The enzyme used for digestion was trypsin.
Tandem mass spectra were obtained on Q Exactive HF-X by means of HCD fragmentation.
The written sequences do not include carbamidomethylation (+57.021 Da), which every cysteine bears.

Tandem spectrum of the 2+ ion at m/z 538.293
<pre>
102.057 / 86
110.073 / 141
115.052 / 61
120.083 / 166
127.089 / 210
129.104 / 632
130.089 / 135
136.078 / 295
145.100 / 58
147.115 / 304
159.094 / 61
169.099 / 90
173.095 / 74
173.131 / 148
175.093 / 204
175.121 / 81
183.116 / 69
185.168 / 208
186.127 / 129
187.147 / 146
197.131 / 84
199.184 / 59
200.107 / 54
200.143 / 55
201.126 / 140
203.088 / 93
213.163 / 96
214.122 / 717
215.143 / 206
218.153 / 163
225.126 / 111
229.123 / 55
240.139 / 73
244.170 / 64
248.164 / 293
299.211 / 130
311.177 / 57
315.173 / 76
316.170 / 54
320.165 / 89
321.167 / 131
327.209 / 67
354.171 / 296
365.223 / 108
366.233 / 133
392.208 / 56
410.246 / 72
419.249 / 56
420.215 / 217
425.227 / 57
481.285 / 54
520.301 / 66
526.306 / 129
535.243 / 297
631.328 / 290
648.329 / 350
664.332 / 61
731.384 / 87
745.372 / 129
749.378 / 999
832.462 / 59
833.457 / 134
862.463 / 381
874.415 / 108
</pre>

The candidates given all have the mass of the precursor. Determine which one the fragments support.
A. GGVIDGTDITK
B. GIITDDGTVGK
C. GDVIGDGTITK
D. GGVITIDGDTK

Final answer: D, GGVITIDGDTK.

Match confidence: confident
Fragment annotation:
mz,ion
115.052,b2+
129.104,y1-H2O+
130.089,y1-NH3+
147.115,y1+
186.127,a3+
214.122,b3+
248.164,y2+
299.211,a4+
327.209,b4+
410.246,b5-H2O+
420.215,y4+
535.243,y5+
648.329,y6+
749.378,y7+
862.463,y8+